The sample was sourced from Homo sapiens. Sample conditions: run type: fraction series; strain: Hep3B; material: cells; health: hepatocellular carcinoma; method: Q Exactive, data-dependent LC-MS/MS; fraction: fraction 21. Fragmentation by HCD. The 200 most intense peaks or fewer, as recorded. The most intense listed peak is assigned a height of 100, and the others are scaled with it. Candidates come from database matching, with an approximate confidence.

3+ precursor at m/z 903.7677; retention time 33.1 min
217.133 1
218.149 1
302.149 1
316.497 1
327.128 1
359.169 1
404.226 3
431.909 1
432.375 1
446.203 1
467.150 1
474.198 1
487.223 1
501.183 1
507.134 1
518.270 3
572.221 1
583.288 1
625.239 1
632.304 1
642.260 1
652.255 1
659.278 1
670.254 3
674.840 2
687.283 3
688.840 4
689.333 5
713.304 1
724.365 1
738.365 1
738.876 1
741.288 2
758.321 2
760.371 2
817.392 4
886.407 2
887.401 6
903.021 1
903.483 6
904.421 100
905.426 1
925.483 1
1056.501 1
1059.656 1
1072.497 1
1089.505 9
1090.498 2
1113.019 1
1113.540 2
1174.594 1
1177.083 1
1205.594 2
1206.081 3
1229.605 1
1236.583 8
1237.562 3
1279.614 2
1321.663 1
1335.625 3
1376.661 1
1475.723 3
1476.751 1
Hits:
* GAFGHLFRPDN(+0.98)FIFGQSGAGNNWAK, probability 0.85
Modifications: deamidation on N11
Elemental formula: C125H173N35O34
Calculated mass: 2708.2884 Da
Precursor mass error: -2.6 ppm
Intensity explained: 22%
Protein match: Tubulin beta-3 chain (TUBB3, Q13509)
Protein's organism: Homo sapiens
Neutral mass: 2708.281 Da
Order taken from the database: G1-L6, F7-I13, G15-S17, A24-K25
Fragment annotation: 218.15 y2; 404.23 y3; 518.27 y4; 583.29 b6; 632.30 y5; 689.33 y6; 760.37 y7; 817.39 y8; 886.41 y9-18; 887.40 y9-17; 1089.51 y11; 1236.58 y12; 1237.56 b23-18^2